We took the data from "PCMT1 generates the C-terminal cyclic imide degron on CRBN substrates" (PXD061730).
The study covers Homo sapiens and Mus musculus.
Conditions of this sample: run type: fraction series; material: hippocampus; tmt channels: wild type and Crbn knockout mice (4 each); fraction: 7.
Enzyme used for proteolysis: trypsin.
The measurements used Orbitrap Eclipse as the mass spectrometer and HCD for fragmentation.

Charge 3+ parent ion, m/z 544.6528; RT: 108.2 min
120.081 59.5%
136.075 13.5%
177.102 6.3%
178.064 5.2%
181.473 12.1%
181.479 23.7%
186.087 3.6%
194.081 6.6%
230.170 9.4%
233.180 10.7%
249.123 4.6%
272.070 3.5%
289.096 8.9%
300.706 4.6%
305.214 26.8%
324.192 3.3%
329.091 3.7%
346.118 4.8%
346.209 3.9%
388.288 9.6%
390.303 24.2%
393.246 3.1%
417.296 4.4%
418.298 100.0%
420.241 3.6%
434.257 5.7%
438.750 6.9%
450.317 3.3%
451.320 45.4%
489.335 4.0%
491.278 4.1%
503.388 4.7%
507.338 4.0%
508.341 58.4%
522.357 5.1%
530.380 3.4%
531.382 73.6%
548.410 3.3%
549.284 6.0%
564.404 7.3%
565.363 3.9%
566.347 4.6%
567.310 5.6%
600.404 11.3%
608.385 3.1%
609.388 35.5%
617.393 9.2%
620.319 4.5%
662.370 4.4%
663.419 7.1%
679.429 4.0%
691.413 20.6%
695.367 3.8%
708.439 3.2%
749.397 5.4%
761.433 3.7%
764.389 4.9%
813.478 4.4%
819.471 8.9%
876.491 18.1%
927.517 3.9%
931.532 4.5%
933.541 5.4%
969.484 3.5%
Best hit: (+304.21)-IIC(+57.02)QGFTGK(+304.21)
Chance of being right: 99%
Molecular formula: C61[13C]14H124N14[15N]4O19S
Monoisotopic mass: 1630.9362 Da
Mass error: +0.2 ppm
Share of listed intensity explained: 65%
Measured neutral mass: 1630.937 Da
Order taken from the database: none
Ion assignments: 418.298 b1 | 531.382 b2 | 120.081 Imm-F | 508.341 y2 | 451.320 y1 | 609.388 y3 | 305.214 intact tag | 390.303 a1 | 691.413 b3 | 876.491 b5 | 819.471 b4 | 289.096 internal-C(+57.02)Q | 663.419 a3 | 346.118 internal-C(+57.02)QG | 503.388 a2 | 249.123 internal-FT | 813.478 y5 | 186.087 internal-QG